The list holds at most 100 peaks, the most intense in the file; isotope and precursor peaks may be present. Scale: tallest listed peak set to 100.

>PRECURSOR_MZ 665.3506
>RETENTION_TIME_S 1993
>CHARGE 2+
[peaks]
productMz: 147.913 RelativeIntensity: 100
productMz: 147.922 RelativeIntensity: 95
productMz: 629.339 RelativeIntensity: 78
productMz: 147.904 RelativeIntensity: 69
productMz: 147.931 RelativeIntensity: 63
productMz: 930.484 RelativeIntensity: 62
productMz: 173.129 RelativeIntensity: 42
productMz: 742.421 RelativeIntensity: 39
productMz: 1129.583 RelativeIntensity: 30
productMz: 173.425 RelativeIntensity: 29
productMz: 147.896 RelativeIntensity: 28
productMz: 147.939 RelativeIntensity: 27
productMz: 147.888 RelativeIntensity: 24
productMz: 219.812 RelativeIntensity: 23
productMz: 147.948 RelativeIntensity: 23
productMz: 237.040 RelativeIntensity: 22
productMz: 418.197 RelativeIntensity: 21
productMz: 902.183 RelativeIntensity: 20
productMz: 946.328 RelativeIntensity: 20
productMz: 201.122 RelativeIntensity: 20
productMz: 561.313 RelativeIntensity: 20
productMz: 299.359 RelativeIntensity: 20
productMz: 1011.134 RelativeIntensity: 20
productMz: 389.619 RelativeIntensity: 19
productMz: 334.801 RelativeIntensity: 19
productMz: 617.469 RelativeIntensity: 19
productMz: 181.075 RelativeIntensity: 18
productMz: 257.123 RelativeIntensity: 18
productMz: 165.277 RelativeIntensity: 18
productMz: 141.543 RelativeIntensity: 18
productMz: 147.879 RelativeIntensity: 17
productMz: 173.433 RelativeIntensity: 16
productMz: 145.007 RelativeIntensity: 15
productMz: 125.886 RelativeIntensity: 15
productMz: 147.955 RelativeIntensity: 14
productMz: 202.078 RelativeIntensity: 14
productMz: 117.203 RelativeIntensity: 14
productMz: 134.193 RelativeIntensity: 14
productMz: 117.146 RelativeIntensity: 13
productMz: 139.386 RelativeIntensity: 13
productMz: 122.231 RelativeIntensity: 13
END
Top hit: SIAQGMLGATGAPR
Posterior probability: 0.90
Modified residues: none
Elemental formula: C55H96N18O18S
Calculated monoisotopic mass: 1328.6871 Da
Error: -0.3 ppm
Share of listed intensity explained: 24%
Backbone bonds with an ion: 4 of 13
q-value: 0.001
Order not shown by the fragments: S1-I2, A3-M6, G8-T10, G11-R14
Assigned peaks:
* 173.129 = a2
* 201.122 = b2
* 257.123 = int. AQG
* 629.339 = y7
* 742.421 = y8
* 930.484 = b10
* 1129.583 = y12

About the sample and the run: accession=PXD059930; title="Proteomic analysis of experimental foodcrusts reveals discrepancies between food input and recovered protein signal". Peptides were produced with trypsin as the protease. Run on Orbitrap Fusion, fragmented with HCD.